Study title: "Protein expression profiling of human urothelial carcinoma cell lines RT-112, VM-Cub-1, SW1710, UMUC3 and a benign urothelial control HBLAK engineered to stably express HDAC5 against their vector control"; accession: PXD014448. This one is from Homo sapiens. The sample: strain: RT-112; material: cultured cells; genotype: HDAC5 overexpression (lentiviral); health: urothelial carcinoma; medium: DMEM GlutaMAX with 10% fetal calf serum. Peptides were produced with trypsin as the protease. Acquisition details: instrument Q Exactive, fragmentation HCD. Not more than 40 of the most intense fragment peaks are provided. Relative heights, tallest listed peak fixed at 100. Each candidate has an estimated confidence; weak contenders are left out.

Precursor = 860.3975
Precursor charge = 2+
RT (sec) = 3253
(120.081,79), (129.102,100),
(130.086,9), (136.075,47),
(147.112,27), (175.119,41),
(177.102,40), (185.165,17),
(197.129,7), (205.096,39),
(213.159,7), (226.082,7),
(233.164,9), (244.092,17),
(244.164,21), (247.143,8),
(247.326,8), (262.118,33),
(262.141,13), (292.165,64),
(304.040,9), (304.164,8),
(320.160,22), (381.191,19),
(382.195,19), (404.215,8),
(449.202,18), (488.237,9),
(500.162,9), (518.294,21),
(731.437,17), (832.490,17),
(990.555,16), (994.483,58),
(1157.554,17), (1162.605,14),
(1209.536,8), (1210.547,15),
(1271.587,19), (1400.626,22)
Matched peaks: 175.119 [y1], 304.164 [y2], 518.294 [y4], 994.483 [y8], 1157.554 [y9], 1271.587 [y10], 1400.626 [y11], 320.160 [b2], 449.202 [b3], 129.102 [a1], 292.165 [a2], 226.082 [internal EN-H2O], 244.092 [internal EN], 136.075 [Imm-Y]
Likeliest peptide: [Carbamidomethyl]-VYENYPTYDLTER
ID confidence: tentative, 60%
Could also be: other (tentative, 40%)